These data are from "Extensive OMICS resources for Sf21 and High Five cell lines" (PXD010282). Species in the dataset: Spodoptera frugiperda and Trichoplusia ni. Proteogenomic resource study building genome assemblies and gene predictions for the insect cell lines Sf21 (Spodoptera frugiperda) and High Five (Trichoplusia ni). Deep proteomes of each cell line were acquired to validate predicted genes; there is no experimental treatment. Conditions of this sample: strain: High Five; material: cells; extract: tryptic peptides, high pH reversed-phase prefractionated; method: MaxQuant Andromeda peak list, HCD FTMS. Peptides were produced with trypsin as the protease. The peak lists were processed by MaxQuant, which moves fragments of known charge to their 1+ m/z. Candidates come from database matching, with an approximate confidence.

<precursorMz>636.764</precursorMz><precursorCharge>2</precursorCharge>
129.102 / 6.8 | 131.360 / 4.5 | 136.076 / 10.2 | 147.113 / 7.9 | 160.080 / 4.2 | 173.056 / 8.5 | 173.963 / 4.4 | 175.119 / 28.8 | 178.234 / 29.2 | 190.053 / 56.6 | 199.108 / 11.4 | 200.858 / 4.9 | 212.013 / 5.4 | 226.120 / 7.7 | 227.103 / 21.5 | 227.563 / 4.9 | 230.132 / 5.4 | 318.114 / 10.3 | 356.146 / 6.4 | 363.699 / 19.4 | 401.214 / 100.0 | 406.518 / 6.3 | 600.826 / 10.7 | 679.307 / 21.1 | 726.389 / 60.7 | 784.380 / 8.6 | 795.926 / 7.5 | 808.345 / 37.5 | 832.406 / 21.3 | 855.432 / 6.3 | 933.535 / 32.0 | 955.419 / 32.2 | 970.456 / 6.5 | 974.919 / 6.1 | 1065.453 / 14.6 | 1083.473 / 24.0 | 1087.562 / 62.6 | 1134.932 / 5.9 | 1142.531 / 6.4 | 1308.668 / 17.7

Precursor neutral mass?
The value is 1271.513 Da, the product of (m/z − 1.00728) and 2.

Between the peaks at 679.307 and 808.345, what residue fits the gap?
The match is glutamate (E): gap 129.038, residue mass 129.043.

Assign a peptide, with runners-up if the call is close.
[Acetyl]-M[Oxidation]QFEYDPER (very strong)

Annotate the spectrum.
* 401.21 = y3
* 190.05 = b1
* 808.35 = y6
* 955.42 = y7
* 175.12 = y1
* 1083.47 = y8
* 227.10 = internal PE
* 679.31 = y5
* 1065.45 = y8-18
* 199.11 = internal PE-28
* 318.11 = b2
* 136.08 = Imm-Y

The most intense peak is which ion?
Ion y3 is the peak at m/z 401.214: the last 3 residues (PER), charge 1+.